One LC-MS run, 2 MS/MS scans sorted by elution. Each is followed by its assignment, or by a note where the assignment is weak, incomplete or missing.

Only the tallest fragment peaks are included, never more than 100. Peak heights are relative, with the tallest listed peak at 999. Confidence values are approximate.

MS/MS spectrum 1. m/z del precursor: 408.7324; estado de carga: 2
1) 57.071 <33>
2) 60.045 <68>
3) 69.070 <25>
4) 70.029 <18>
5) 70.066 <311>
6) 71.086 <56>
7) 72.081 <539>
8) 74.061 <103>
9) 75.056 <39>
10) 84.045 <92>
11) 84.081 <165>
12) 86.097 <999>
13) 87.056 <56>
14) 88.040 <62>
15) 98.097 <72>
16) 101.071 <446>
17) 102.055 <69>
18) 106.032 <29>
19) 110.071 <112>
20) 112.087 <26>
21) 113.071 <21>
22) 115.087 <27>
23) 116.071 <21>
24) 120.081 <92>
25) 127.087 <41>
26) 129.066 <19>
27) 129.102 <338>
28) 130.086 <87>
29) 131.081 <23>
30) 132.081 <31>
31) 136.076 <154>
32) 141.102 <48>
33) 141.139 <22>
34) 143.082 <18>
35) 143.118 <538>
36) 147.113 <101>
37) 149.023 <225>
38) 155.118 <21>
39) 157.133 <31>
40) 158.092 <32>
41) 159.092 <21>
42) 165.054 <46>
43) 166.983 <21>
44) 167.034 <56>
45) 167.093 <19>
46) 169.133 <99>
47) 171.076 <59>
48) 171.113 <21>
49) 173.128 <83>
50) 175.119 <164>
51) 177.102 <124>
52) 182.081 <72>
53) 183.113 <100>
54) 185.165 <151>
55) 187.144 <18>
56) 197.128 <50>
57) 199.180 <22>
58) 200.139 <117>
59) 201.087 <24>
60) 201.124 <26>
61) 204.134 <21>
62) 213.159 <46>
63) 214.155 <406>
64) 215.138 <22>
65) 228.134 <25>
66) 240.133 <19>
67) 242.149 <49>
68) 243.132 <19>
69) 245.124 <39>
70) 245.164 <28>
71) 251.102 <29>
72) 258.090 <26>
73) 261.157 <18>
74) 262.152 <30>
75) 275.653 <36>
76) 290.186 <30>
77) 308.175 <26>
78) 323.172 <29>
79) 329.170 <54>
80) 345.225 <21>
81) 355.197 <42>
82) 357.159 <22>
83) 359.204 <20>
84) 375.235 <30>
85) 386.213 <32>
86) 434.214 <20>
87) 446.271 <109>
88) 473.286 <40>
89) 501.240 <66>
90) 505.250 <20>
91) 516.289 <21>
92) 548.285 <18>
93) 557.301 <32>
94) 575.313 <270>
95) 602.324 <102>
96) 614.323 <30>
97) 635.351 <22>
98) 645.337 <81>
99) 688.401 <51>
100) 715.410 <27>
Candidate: (+57.02)-ALEAISR
How sure: more likely than not
Fragment assignments: 175.119 y1+, 262.152 y2+, 375.235 y3+, 446.271 y4+, 575.313 y5+, 688.401 y6+, 129.066 b1+, 242.149 b2+, 158.092 y1-NH3+, 245.124 y2-NH3+, 557.301 y5-H2O+, 101.071 a1+, 214.155 a2+, 60.045 Imm-S, 84.045 Imm-E-H2O, 86.097 Imm-L/I, 102.055 Imm-E, 112.087 Imm-R-NH3

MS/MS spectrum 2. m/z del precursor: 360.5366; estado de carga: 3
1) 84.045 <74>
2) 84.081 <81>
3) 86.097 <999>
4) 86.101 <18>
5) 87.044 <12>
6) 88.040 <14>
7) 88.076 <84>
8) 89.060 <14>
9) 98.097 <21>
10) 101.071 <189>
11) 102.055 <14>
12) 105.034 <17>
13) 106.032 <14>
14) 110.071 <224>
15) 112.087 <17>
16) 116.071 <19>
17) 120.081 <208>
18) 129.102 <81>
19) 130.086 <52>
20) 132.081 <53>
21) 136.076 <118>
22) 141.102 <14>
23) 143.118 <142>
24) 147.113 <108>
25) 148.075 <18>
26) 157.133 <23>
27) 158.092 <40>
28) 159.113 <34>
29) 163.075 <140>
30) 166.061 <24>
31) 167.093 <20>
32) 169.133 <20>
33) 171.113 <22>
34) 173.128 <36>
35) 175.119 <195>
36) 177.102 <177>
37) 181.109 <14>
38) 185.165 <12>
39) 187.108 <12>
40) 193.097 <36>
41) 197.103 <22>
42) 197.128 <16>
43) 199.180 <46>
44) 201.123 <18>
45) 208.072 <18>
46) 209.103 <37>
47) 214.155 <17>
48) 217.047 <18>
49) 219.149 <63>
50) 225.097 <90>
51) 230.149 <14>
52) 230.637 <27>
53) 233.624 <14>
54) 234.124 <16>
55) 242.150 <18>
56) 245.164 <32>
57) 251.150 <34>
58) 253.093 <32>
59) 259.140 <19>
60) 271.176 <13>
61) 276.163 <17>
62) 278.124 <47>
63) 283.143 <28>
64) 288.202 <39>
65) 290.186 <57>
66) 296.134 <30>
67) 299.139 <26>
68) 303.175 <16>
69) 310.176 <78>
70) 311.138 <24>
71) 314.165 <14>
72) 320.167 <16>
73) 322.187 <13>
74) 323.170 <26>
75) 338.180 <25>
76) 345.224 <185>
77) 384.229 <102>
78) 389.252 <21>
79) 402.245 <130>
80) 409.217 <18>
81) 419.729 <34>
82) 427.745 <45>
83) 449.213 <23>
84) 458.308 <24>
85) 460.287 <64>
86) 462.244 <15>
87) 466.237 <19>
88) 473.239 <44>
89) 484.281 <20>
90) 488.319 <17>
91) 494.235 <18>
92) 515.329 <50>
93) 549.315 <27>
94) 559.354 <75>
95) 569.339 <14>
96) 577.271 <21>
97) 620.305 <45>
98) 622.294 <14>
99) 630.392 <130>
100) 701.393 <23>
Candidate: (+57.02)-ALHDQLGLR
How sure: more likely than not
Fragment assignments: 175.119 y1+, 288.202 y2+, 345.224 y3+, 458.308 y4+, 701.393 y6+, 419.729 y7++, 242.150 b2+, 494.235 b4+, 622.294 b5+, 158.092 y1-NH3+, 271.176 y2-NH3+, 569.339 y5-NH3+, 101.071 a1+, 214.155 a2+, 466.237 a4+, 84.045 Imm-Q-NH3, 86.097 Imm-L/I, 88.040 Imm-D, 110.071 Imm-H, 112.087 Imm-R-NH3

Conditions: Runs compare knockout and wild-type samples across two acquisition batches. The later batch pairs liver and lung samples from individual knockout and wild-type animals; the earlier batch splits samples into H and L groups. The sample: material: liver. The peptides result from digestion with trypsin. For these spectra the fragmentation method was HCD.